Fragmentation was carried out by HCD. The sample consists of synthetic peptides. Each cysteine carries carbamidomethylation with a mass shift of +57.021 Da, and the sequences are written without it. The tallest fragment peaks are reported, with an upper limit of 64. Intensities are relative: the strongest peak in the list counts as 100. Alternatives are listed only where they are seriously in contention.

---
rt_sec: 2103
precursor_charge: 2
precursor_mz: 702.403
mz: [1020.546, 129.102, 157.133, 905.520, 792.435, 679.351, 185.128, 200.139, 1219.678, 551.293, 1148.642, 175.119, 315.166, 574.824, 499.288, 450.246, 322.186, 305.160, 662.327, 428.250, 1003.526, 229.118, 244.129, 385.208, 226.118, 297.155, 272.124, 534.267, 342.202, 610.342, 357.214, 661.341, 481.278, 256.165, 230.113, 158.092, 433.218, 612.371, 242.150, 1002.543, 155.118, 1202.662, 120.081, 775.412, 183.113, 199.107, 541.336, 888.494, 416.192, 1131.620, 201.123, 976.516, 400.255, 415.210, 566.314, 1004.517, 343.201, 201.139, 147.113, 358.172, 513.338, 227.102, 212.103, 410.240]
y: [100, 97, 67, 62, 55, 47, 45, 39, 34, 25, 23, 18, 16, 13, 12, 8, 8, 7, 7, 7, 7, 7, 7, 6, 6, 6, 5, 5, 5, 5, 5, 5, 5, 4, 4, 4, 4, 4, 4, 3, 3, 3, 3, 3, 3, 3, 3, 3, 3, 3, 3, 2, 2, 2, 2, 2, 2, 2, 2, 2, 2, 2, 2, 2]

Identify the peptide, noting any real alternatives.
AIAKDLLQTQFR [firm]

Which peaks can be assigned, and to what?
y(8) (1020.546); a(2) (157.133); y(7) (905.520); y(6) (792.435); y(5) (679.351); b(2) (185.128); internal AK (200.139); y(10) (1219.678); y(4) (551.293); y(9) (1148.642); y(1) (175.119); internal AKD (315.166); y(9)²⁺ (574.824); b(5) (499.288); y(3) (450.246); y(2) (322.186); y(2)-NH3 (305.160); y(5)-NH3 (662.327); internal IAKD (428.250); y(8)-NH3 (1003.526); internal DL (229.118); internal KD (244.129); y(4)-NH3 (534.267); internal DLL (342.202); y(10)²⁺ (610.342); internal KDL (357.214); y(5)-H2O (661.341); b(5)-H2O (481.278); b(3) (256.165); internal QT (230.113); y(1)-NH3 (158.092); y(3)-NH3 (433.218); b(6) (612.371); internal LQ (242.150); y(8)-H2O (1002.543); y(10)-NH3 (1202.662); imm(F) (120.081); y(6)-NH3 (775.412); y(7)-NH3 (888.494); y(9)-NH3 (1131.620); internal DL-CO (201.123); y(9)-NH3²⁺ (566.314); internal QTQ (358.172); internal QT-H2O (212.103)

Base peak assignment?
The peak at m/z 1020.546 is the ion y(8), which here means the last 8 residues (DLLQTQFR), charge 1+.

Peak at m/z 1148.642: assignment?
That peak, m/z 1148.642, is y(9): the last 9 residues (KDLLQTQFR), charge 1+.

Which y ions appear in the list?
y1, y2, y3, y4, y5, y6, y7, y8, y9 and y10.